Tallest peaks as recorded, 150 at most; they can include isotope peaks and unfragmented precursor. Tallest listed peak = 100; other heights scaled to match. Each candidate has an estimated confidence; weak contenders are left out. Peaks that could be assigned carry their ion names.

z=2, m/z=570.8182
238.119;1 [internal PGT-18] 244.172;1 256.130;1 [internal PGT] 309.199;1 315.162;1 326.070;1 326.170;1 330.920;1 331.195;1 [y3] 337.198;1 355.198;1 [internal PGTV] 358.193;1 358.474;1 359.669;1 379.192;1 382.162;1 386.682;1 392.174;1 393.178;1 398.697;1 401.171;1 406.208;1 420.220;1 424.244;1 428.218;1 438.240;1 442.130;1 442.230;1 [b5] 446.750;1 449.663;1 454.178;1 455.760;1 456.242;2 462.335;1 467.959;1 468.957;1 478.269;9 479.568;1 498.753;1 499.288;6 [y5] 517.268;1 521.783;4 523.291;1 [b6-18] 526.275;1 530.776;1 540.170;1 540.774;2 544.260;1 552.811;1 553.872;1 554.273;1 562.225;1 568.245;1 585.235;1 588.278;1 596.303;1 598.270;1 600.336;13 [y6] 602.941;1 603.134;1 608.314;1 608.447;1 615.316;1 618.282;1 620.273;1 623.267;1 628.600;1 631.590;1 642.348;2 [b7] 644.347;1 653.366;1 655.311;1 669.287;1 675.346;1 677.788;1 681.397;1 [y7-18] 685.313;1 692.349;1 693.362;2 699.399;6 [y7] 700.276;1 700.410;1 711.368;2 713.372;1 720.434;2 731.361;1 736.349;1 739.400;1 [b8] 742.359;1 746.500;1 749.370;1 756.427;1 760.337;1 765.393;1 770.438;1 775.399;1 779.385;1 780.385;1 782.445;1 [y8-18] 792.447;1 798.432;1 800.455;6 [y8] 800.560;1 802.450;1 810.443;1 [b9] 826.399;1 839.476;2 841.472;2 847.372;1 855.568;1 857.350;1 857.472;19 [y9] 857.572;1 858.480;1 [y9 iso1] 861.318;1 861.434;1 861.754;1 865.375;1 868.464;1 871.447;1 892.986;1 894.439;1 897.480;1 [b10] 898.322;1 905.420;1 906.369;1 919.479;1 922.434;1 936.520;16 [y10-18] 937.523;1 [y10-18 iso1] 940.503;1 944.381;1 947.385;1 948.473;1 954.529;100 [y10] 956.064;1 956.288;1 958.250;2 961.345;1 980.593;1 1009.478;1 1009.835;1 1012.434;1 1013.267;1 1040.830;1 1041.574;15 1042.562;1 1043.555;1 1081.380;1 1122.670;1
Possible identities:
1) VSPGTVTPASPK	99%
Mods: none | Calculated mass: 1139.6186 Da | Share of listed intensity explained: 63% | Cleavages seen: 9 of 11 | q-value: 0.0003 | Precursor neutral mass: 1139.622 Da

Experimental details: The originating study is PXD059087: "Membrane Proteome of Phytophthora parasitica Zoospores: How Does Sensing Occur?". Source species: Phytophthora nicotianae. Recorded for this sample: material: zoospore cell body membrane fraction; time: zoospore stage; medium: V8 liquid medium, then 2% water agar for 7 days, zoospores released in water; extract: membrane-enriched (Mem-PER), SDS-PAGE gel band in-gel tryptic digest. The protein sample was treated with trypsin for digestion. Spectrometer: timsTOF Pro.